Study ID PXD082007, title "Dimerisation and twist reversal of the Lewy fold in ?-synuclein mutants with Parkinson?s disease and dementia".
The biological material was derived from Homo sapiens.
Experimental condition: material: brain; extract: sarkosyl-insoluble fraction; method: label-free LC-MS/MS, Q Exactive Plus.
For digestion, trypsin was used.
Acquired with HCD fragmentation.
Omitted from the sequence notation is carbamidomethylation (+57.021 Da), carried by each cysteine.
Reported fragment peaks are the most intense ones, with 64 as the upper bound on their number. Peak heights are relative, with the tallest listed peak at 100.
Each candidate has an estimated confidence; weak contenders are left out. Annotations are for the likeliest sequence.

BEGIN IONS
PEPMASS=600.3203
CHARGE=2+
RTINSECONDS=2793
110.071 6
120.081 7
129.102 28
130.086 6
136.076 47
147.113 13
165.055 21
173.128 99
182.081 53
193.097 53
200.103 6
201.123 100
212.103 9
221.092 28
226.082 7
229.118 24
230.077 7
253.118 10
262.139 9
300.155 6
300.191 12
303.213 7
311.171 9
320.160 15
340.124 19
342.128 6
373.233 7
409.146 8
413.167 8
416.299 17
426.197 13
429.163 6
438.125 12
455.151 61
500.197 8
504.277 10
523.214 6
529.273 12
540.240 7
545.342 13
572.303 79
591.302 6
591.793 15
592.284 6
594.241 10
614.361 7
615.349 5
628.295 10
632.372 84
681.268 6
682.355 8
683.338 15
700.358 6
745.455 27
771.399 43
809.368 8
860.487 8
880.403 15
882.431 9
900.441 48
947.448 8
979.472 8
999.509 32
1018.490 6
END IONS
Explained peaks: y1 (147.113); y2 (262.139); y5 (572.303); y6 (700.358); y7 (771.399); y8 (900.441); y9 (999.509); b2 (201.123); b3 (300.191); y1-H2O (129.102); y1-NH3 (130.086); y6-H2O (682.355); y6-NH3 (683.338); y8-H2O (882.431); a2 (173.128); VEA internal (300.155); PNV internal (311.171); EAQP internal (426.197)
Plausible peptides:
  SLVEAQPNVDK (confidence 0.90)
Modified residues: none
Elemental formula: C51H86N14O19
Theoretical neutral mass: 1198.6194 Da
Error: +5.6 ppm
Explained intensity: 42%
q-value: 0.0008
From protein: 2-oxoglutarate dehydrogenase complex component E1 (OGDH, Q02218)
Taxon: Homo sapiens
Neutral mass: 1198.626 Da
Specificity: one end was not made by the enzyme
Order not fixed by the main ion series: S1-L2, P7-V9